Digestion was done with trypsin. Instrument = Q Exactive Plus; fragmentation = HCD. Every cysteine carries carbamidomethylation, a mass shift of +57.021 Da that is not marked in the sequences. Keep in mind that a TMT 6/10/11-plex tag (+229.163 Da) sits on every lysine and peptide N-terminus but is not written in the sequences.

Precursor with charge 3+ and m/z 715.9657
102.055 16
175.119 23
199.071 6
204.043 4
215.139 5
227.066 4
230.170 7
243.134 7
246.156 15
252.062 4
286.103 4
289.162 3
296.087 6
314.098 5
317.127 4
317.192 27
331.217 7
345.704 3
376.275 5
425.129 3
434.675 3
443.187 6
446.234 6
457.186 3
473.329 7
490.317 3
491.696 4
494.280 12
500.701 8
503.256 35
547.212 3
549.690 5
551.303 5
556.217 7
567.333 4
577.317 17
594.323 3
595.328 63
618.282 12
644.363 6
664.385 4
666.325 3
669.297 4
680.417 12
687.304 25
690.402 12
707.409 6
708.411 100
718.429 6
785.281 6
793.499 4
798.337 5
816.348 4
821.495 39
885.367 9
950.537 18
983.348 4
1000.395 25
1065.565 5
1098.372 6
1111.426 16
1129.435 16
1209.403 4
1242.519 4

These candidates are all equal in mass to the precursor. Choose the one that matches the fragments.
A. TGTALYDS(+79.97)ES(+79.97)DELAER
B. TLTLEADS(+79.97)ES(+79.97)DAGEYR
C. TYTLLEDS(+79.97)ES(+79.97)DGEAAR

TYTLLEDS(+79.97)ES(+79.97)DGEAAR, choice C. Number of matched b and y ions: 2 for A, 2 for B and 14 for C.

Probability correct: 99%
Ion assignments: 102.055 is immonium E | 175.119 is y1 | 215.139 is internal TL | 230.170 is cleaved tag | 243.134 is internal LE | 246.156 is y2 | 317.192 is y3 | 331.217 is b1 | 446.234 is y4 | 494.280 is b2 | 503.256 is y5 | 549.690 is y10-H3PO4²⁺ | 567.333 is a3 | 577.317 is b3-H2O | 595.328 is b3 | 618.282 is y6 | 680.417 is a4 | 687.304 is y7-H3PO4 | 690.402 is b4-H2O | 708.411 is b4 | 785.281 is y7 | 793.499 is a5 | 816.348 is y8-H3PO4 | 821.495 is b5 | 950.537 is b6 | 983.348 is y9-H3PO4 | 1065.565 is b7 | 1098.372 is y10-H3PO4